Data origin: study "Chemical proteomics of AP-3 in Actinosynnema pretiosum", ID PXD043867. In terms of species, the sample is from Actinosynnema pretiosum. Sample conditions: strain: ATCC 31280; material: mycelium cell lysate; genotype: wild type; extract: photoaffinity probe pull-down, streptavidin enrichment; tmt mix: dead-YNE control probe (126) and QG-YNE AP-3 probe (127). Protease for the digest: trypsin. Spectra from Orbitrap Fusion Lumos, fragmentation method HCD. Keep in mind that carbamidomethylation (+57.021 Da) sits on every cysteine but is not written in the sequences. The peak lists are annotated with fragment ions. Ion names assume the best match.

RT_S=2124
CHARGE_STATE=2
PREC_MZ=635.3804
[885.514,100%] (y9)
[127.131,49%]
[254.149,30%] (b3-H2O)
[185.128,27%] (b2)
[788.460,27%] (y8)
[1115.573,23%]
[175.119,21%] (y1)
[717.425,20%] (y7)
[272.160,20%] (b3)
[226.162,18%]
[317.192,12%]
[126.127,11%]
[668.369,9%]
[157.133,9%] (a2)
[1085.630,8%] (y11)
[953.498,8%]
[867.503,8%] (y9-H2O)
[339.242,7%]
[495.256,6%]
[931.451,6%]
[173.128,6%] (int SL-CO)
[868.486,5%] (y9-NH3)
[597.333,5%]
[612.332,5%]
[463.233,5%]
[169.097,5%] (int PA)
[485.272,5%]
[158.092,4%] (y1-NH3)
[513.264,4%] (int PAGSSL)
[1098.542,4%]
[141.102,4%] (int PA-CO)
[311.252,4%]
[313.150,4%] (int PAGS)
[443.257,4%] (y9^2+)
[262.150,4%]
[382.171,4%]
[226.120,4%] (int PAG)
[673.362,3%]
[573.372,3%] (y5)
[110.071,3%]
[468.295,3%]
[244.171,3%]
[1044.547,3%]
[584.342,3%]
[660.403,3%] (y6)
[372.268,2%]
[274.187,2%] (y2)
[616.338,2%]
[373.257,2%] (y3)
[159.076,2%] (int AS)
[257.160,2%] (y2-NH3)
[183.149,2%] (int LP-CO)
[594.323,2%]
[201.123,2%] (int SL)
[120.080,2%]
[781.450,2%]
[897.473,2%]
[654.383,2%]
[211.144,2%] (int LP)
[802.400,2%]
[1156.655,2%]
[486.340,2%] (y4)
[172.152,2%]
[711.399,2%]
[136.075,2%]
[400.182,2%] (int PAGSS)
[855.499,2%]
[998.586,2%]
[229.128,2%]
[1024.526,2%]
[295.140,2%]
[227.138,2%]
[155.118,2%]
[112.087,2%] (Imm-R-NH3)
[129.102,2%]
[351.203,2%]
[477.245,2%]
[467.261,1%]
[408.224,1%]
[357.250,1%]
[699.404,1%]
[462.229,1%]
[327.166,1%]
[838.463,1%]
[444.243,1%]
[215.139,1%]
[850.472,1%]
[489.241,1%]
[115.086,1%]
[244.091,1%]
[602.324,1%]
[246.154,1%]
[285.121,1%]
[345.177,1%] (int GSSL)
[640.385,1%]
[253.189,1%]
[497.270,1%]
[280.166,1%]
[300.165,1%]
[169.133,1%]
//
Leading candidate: LASLPAGSSLVVR, probability 99%
Mods: none
Calculated monoisotopic mass: 1268.7452 Da
Error: +0.8 ppm
Matched intensity: 55%
Bond coverage: 11 of 12
Measured neutral mass: 1268.746 Da
Stretches of unproven order: L1-A2